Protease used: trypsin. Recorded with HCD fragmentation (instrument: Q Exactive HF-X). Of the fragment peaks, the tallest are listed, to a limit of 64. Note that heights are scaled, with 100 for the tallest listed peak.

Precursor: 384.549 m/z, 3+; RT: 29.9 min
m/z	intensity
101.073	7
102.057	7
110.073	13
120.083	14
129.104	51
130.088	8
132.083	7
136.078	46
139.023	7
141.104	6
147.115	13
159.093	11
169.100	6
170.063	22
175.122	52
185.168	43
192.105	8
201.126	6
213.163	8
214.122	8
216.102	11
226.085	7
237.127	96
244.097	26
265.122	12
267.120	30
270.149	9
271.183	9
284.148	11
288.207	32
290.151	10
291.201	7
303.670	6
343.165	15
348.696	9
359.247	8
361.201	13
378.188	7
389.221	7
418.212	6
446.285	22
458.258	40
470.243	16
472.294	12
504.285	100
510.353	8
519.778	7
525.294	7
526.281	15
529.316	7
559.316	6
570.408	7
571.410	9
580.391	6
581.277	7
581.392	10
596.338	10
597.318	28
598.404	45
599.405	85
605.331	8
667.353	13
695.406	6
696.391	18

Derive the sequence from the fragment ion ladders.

With a charge of 3+, the precursor at m/z 384.549 amounts to 1150.625 Da as a neutral molecule.

Series: y; read from: C-terminus; start: water plus a proton (19.018):
y1 175.122: +156.104 = R
y2 290.151: +115.029 = perhaps D
y3 389.221: +99.070 = V
y4 526.281: +137.060 = H
y5 597.318: +71.037 = A
y6 696.391: +99.073 = V
Difference between MH+ and the last y ion: 455.24 = residues left unassigned

These singly charged ions give only part of the sequence: [455.24 Da]VAHV[115.029 Da]R.

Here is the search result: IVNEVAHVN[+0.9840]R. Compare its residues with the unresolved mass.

The gap of 455.24 is IVNE, calculated 455.238.
The gap of 115.029 is N[+0.9840], calculated 115.027.
Calculated mass 1150.609 Da; observed 1150.625 Da.

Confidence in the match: 99%
Fragment matches: y1 175.122, y2 290.151, y3 389.221, y4 526.281, y5 597.318, y6 696.391, y6^2 348.696, y8^2 470.243, y9^2 519.778, b2 213.163, a2 185.168, imm. E 102.057, imm. H 110.073